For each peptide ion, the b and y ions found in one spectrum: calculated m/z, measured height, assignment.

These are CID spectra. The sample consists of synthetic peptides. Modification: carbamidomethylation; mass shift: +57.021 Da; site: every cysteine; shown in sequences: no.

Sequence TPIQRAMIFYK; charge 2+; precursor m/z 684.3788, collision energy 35
199.108 14 b2+
310.176 273 y2+
312.192 20 b3+
334.198 14 b6++
351.188 30 y5++
399.718 13 b7++
440.250 37 b4+
456.260 67 b8++
457.245 452 y3+
464.757 16 y7++
528.787 52 y8++
529.794 71 b9++
570.329 210 y4+
585.329 156 y9++
596.352 105 b5+
611.326 139 b10++
633.855 395 y10++
667.389 999 b6+
701.369 44 y5+
772.406 107 y6+
798.429 240 b7+
911.513 630 b8+
928.507 222 y7+
1056.566 75 y8+
1058.582 697 b9+
1169.650 39 y9+
1221.645 429 b10+
1266.703 8 y10+

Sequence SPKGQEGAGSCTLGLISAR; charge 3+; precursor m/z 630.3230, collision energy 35
185.092 3 b2+
246.156 61 y2+
280.182 8 y5++
313.187 21 b3+
314.158 22 b6++
333.188 282 y3+
342.669 23 b7++
365.235 19 y7++
370.208 20 b4+
378.188 21 b8++
406.698 36 b9++
446.272 392 y4+
450.215 121 b10++
495.774 95 y9++
498.267 89 b5+
530.230 117 b11++
539.290 97 y10++
559.356 232 y5+
567.800 85 y11++
580.754 216 b12++
603.319 112 y12++
616.378 999 y6+
637.296 78 b13++
665.806 103 b14++
684.331 71 b7+
696.351 38 y14++
722.348 267 b15++
729.462 231 y7+
755.368 156 b8+
760.380 45 y15++
778.891 578 b16++
812.390 100 b9+
822.406 254 b17++
830.509 220 y8+
852.939 45 y17++
899.422 58 b10+
901.465 33 y18++
990.540 82 y9+
1059.452 19 b11+
1077.572 25 y10+
1134.594 24 y11+
1160.500 18 b12+
1205.631 3 y12+
1262.652 1 y13+
1273.584 3 b13+
1330.606 3 b14+
1443.690 1 b15+
1556.774 1 b16+

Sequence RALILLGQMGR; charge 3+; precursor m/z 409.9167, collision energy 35
171.118 9 b3++
175.119 22 y1+
182.094 7 y3++
227.660 15 b4++
228.146 6 b2+
232.140 177 y2+
246.123 67 y4++
274.634 274 y5++
284.202 112 b5++
331.176 573 y6++
340.745 920 b6++
341.230 920 b3+
363.181 239 y3+
369.255 391 b7++
387.718 77 y7++
433.285 103 b8++
444.260 6 y8++
454.314 211 b4+
491.239 325 y4+
498.805 155 b9++
500.802 16 y9++
527.315 34 b10++
536.321 23 y10++
548.261 999 y5+
567.398 922 b5+
661.345 152 y6+
680.482 232 b6+
737.503 37 b7+
774.429 8 y7+
865.562 19 b8+
887.513 1 y8+